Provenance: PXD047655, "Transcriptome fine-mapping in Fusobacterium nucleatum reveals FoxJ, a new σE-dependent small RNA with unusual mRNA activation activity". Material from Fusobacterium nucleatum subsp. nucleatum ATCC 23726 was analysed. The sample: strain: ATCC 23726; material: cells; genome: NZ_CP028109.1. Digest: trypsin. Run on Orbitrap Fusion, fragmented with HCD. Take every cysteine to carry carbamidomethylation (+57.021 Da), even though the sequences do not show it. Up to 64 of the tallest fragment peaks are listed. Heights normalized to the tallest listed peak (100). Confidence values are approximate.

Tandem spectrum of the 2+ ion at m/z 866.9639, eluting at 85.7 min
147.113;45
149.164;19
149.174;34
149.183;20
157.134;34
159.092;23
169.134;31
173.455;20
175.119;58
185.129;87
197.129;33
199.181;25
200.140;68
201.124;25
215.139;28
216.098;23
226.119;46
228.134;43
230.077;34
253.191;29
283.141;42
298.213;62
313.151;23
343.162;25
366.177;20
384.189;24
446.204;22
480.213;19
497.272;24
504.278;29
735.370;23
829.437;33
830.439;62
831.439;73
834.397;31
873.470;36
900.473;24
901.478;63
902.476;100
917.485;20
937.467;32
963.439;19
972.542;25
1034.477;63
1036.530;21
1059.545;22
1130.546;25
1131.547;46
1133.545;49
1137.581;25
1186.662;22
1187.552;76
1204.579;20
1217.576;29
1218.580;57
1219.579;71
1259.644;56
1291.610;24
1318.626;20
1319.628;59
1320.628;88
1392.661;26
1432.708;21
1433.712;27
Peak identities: [(147.11, "y1"), (480.21, "y4"), (937.47, "y9"), (1036.53, "y10"), (1137.58, "y11"), (197.13, "b2"), (200.14, "y2-H2O"), (201.12, "y2-NH3"), (873.47, "y9-CH4SO"), (972.54, "y10-CH4SO"), (1186.66, "y12-CH4SO"), (169.13, "a2")]
Putative peptide: VPQSALTVGVSTIM(+15.99)DAK
P(correct): 90%
Chemical formula: C74H129N19O26S
Calculated mass: 1731.9077 Da
Source protein: Glucosamine-6-phosphate deaminase (nagB, Q8REG1)
Protein positions: 180-196
Residues whose order the peaks leave open: V1-P2, Q3-L6, G9-I13, M14-A16